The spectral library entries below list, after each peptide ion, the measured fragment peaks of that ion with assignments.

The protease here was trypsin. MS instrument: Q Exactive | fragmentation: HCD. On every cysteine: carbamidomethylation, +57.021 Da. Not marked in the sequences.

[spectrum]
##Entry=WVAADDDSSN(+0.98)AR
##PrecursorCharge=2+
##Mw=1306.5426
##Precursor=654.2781
(258.1592;999) <a2>
(1022.3981;991) <y10>
(214.1543;783)
(246.1552;456) <y2>
(129.1019;396)
(101.0710;389)
(241.1329;329)
(286.1519;313) <b2>
(159.0910;259) <imm W>
(951.3569;248) <y9>
(531.2537;239)
(1065.4521;206)
(880.3227;202) <y8>
(242.1497;201) <int. VAA>
(1064.4424;193)
(601.3244;158)
(600.8192;141)
(765.2963;137) <y7>
(175.1185;136) <y1>
(936.4091;135)
(935.4071;122)
(205.0997;122)
(96.7730;121)
(535.2427;119) <y5>
(529.2827;114)
(147.1119;113)
(1121.4600;105) <y11>
(130.0646;104)
(1072.5460;104)
(709.3790;98)
(435.2036;98)
(650.2737;98) <y6>
(507.2674;96)
(357.1868;95) <b3>
(186.1264;92)
(213.1376;87)
(136.0754;86)
(1074.5679;85)
(592.3183;85)
(269.1273;84)
(157.0970;82)
(102.0553;76)
(120.0806;72)
(946.5062;71)
(187.0859;68)
(1046.4237;68)
(1066.4414;68)
(436.2247;67)
(645.3134;66)
(528.7850;63)
(749.3471;63)
(169.1331;63)
(204.1335;62)
(130.0860;62)
(312.1690;60)
(820.4036;60)
(143.1173;60)
(644.8104;59)
(601.7982;58)
(817.4120;57)
(368.1915;57)
(340.1631;57)
(520.7681;56)
(617.3300;55)
Certainty: almost certain

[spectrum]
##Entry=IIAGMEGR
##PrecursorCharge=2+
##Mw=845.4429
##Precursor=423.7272
(86.0967;999) <imm L/I>
(620.2788;678) <y6>
(199.1797;543) <a2>
(173.1279;159)
(227.1745;156) <b2>
(187.1069;140)
(549.2422;120) <y5>
(175.1181;109) <y1>
(72.0813;105)
(70.0657;93)
(645.3284;71)
(371.1561;71)
(129.1017;70)
(733.3582;68) <y7>
(147.1123;67)
(63.5975;66)
(201.1223;65)
(74.0605;61)
(157.1330;60) <int. IA-28>
(232.1390;57) <y2>
(158.0918;56) <y1-17>
(84.0811;52)
(136.0752;50)
(120.0806;49)
(84.0447;49) <imm E-18>
(155.1169;47)
(197.1273;43)
(530.3211;40)
(204.1328;40)
(291.1641;39)
(143.1173;39)
(110.0711;37)
(251.1485;37)
(101.0709;36)
(741.3033;36)
(185.1273;36) <int. IA>
(215.1376;35)
(460.2481;34)
(338.1803;34)
(361.1818;33) <y3>
(68.9202;32)
(507.1954;32)
(102.0549;32) <imm E>
(210.0240;31)
(322.6311;30)
(388.2526;30)
(87.0556;30)
(383.7227;29)
(215.1016;28)
(199.1064;26)
(392.1675;26)
(88.0396;25)
(186.1223;25)
(104.0529;25) <imm M>
(183.1487;24)
(63.6012;24)
(601.3600;24)
(130.0856;23)
(185.1643;23)
(606.3218;22)
(267.1147;22)
(633.3157;22)
(288.2006;22)
(275.1700;20)
Certainty: almost certain